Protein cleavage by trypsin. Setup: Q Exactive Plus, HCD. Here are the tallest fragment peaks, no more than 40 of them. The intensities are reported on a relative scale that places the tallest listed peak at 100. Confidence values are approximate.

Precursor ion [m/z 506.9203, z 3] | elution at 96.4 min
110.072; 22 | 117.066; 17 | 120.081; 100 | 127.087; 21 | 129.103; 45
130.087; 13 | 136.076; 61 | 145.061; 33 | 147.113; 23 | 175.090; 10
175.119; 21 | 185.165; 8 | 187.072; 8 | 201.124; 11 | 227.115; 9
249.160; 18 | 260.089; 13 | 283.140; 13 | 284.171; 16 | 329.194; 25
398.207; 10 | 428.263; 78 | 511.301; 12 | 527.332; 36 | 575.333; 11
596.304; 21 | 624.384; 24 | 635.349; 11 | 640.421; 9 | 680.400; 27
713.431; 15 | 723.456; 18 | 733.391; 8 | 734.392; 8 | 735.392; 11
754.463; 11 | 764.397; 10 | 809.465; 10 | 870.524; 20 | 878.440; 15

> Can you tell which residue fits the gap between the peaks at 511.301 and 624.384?
The distance between the peaks is 113.083, which fits the residue mass of leucine or isoleucine (L/I), 113.084.

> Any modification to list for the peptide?
No, none.

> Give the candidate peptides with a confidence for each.
* SGDSGGGMFVINLHK (99%)

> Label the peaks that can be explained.
y(1) (147.113) | y(2) (284.171) | y(4) (511.301) | y(5) (624.384) | y(6) (723.456) | y(7) (870.524) | b(2) (145.061) | b(3) (260.089) | y(1)-H2O (129.103) | y(1)-NH3 (130.087) | a(2) (117.066) | imm(H) (110.072) | imm(F) (120.081)
Probably co-isolated: TPQAPTPANLVVGPR, 3+, precursor 506.62. Ions: y(1) (175.119) | y(3) (329.194) | b(4) (398.207) | y(4) (428.263) | y(5) (527.332) | b(6) (596.304) | y(7) (754.463) | b(8) (764.397) | b(9) (878.440)